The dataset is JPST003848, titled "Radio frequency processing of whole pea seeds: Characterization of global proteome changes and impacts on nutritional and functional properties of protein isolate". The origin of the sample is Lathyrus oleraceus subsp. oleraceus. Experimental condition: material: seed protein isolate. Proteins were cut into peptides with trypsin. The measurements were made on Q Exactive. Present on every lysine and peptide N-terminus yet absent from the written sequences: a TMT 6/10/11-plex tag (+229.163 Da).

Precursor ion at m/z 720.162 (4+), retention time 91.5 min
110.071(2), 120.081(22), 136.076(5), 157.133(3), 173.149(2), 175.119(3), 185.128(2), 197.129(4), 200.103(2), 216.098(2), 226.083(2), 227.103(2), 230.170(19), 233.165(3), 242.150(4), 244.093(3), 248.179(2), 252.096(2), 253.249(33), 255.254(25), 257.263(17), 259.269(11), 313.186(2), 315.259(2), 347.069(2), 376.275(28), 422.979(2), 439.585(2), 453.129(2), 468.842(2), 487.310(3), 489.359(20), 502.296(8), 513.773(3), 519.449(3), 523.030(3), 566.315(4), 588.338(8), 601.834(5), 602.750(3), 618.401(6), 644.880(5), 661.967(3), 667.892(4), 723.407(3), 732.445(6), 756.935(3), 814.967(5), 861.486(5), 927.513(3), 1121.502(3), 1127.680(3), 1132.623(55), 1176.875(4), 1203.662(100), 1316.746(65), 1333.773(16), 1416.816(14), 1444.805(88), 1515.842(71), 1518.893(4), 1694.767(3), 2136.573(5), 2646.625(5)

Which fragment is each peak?
376.275 is y1 +K, 489.359 is y2 +L, 618.401 is y3 +E, 732.445 is y4 +N, 861.486 is y5 +E, 502.296 is b5++, 1132.623 is b6 +E, 1203.662 is b7 +A, 1316.746 is b8 +L, 1444.805 is b9 +Q, 1515.842 is b10 +A, 814.967 is b11++ +L, 1416.816 is a9, 157.133 is internal AL-CO, 185.128 is internal AL, 200.103 is internal QA, 216.098 is internal EN-CO, 226.083 is internal EN-H2O, 242.150 is internal LQ, 244.093 is internal EN, 313.186 is internal ALQ, 120.081 is imm(F), 230.170 is whole tag

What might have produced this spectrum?
EKGTEEALQALQFLENELK
Confidence: 0.99
Lower-ranked matches: none